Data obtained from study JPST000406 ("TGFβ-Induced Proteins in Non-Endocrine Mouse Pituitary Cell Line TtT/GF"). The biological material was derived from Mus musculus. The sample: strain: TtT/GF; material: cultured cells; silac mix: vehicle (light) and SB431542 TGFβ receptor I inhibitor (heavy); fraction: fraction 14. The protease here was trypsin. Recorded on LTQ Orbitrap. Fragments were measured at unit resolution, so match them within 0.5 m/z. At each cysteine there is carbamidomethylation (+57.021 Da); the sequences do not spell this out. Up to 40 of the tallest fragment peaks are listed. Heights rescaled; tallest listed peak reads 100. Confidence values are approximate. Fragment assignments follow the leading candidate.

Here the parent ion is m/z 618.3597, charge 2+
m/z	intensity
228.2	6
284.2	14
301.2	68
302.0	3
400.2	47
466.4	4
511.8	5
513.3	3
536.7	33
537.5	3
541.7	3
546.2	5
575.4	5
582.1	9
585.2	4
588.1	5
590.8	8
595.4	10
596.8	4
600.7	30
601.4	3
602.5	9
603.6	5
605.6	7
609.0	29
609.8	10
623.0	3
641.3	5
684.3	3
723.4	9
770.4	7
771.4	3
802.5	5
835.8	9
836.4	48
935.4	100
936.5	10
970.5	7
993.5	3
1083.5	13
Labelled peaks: 935.4 (y(8)) | 301.2 (b(2)) | 836.4 (y(7)) | 400.2 (b(3)) | 536.7 (y(9)^2) | 609.0 (precursor-H2O^2) | 284.2 (b(2)-NH3) | 1083.5 (b(9)) | 595.4 (y(5)) | 936.5 (y(8) M+1) | 723.4 (y(6)) | 770.4 (b(6)) | 970.5 (b(8)) | 641.3 (b(5)) | 466.4 (y(4)) | 513.3 (b(4)) | 771.4 (b(6) M+1)
Suggested sequence: YHVLQESLIK[+6.0201]
Confidence: 99%
Modified residues: a heavy SILAC label on K10
Theoretical neutral mass: 1234.7017 Da
Intensity explained: 74%
Cleavages seen: 8 of 9
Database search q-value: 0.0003
Protein: Myotubularin-related protein 9 (Mtmr9, Q9Z2D0)
Residues: 271-280
Species: Mus musculus
Order not fixed by the main ion series: S7-L8